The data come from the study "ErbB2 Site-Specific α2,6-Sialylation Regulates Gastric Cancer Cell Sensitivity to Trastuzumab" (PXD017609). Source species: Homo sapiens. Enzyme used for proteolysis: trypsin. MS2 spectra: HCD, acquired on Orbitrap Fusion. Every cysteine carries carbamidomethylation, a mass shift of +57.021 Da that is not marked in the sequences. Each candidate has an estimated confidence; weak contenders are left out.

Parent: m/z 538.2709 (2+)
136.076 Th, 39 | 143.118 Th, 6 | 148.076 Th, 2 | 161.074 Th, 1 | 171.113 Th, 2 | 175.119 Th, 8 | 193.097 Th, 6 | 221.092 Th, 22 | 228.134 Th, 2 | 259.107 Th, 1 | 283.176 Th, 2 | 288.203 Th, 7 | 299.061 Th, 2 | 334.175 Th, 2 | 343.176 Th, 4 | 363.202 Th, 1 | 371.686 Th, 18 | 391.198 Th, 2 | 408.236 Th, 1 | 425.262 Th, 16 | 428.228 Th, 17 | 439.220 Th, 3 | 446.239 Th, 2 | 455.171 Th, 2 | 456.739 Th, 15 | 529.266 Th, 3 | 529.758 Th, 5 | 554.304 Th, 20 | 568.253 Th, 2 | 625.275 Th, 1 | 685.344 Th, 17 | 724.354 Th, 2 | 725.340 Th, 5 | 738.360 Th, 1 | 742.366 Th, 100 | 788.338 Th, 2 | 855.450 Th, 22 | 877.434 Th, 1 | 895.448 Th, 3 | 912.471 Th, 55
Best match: YGLGMEHLR (confidence 0.99)
Modifications: none
Monoisotopic mass: 1074.5280 Da
Mass error: -0.7 ppm
Cleavages seen: 8 of 8
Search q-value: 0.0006
Protein: Receptor tyrosine-protein kinase erbB-2 (ERBB2, P04626)
Species: Homo sapiens
Cleavage: one end was not made by the enzyme
Order not fixed by the main ion series: none
Fragment assignments: y6 (742.366), y8 (912.471), immonium Y (136.076), y7 (855.450), b2 (221.092), y4 (554.304), y6^2+ (371.686), y5 (685.344), y7^2+ (428.228), y3 (425.262), y8^2+ (456.739), y1 (175.119), y2 (288.203), GL-CO internal (143.118), a2 (193.097), y6-NH3 (725.340), p-NH3^2+ (529.758), y5^2+ (343.176), p-H2O^2+ (529.266), y8-NH3 (895.448), GLG internal (228.134), GL internal (171.113), b4 (391.198), GMEH internal (455.171), y6-H2O (724.354), b3 (334.175), b7 (788.338), a4 (363.202), y3-NH3 (408.236)